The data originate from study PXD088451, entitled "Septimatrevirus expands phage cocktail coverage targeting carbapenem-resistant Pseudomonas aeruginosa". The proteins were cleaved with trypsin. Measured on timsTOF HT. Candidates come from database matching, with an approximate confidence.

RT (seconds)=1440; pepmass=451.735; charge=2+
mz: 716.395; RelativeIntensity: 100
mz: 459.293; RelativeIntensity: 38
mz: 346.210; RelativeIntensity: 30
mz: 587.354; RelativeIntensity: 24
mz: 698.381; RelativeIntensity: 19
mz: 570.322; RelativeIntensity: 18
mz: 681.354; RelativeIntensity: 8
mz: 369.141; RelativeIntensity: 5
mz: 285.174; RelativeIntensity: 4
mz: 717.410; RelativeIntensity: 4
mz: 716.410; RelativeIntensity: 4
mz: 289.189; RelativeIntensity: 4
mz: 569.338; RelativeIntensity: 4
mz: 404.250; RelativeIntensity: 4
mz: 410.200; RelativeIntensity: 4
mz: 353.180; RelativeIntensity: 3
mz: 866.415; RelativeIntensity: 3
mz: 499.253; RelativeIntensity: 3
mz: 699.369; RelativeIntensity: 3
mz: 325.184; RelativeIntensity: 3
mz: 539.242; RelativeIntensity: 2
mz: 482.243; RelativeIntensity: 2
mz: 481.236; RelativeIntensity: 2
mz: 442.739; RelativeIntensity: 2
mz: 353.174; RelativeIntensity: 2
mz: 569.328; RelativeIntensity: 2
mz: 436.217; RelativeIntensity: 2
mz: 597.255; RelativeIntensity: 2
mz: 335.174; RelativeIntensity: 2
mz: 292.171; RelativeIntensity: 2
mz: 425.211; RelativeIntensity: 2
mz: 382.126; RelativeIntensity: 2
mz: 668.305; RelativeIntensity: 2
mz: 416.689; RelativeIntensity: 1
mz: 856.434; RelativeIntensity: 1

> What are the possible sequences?
* GEEQLGAAK, 99%

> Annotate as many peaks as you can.
289.189: y3; 346.210: y4; 459.293: y5; 539.242: b5-18; 570.322: y6-17; 587.354: y6; 597.255: b6-17; 698.381: y7-18; 699.369: y7-17; 716.395: y7

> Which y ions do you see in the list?
y3, y4, y5, y6 and y7.

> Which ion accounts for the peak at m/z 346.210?
The m/z 346.210 peak is y4, meaning the last 4 residues (GAAK), charge 1+.

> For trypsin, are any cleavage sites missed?
No missed cleavages.

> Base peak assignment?
The ion y7 accounts for m/z 716.395: the last 7 residues (EQLGAAK), charge 1+.